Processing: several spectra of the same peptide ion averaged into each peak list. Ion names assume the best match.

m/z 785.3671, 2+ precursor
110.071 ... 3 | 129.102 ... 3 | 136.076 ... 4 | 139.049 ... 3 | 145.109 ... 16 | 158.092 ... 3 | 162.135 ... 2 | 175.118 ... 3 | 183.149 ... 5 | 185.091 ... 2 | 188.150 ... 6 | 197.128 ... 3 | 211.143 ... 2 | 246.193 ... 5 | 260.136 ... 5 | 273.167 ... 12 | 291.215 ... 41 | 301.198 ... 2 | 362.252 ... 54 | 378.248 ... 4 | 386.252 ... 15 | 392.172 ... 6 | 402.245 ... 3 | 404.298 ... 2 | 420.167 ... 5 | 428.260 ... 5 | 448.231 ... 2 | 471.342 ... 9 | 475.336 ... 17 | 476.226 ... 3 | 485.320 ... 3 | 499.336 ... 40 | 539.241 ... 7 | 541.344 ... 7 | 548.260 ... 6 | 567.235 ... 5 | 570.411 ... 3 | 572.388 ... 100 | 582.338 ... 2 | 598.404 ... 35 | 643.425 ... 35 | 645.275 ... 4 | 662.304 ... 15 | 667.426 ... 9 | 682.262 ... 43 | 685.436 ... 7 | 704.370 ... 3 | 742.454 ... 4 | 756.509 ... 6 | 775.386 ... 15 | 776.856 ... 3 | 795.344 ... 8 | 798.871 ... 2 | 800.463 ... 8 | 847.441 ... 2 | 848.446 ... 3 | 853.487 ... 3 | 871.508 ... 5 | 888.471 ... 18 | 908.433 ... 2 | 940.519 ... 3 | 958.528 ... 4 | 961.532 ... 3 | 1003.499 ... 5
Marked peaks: whole tag = 145.109; y1-NH3 = 158.092; y1 = 175.118; b1 = 260.136; a2 = 392.172; b2 = 420.167; a3 = 539.241; y4 = 548.260; b3 = 567.235; y5-NH3 = 645.275; y5 = 662.304; b4 = 682.262; y6 = 775.386; precursor-NH3^2 = 776.856; b5 = 795.344; y7 = 888.471; b6 = 908.433; y8 = 1003.499
Proposed peptide: (+144.10)-DC(+57.02)FDILNNQMR (prob. 99%)
PTMs: an iTRAQ 4-plex tag on the N-terminus and carbamidomethylation on C2
Explained intensity: 25%

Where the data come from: Sample from Plasmodium falciparum. Fragmentation technique: HCD.